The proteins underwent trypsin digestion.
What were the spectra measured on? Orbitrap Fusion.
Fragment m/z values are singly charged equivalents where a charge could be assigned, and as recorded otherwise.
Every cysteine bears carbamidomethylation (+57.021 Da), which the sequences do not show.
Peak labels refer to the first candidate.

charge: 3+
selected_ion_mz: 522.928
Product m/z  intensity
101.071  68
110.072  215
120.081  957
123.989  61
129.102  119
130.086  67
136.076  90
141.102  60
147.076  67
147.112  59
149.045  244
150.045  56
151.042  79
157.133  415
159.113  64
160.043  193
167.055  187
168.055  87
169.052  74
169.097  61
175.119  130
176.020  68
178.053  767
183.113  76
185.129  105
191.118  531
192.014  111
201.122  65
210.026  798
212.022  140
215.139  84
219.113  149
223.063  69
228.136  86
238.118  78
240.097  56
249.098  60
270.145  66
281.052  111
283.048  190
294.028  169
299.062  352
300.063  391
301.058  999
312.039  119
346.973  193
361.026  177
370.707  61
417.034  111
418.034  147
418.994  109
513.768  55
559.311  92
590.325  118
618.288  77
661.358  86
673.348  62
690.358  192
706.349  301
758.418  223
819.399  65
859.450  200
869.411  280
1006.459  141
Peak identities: 101.071 -> immonium Q, 110.072 -> immonium H, 120.081 -> immonium F, 136.076 -> immonium Y, 175.119 -> y1, 191.118 -> a2, 219.113 -> b2, 618.288 -> y11(2+), 706.349 -> y7, 869.411 -> y8
Shortlist:
1. AFLTQHYGGTTTNR (prob. 90%)
Molecular formula: C68H103N21O22; Monoisotopic mass: 1565.7587 Da; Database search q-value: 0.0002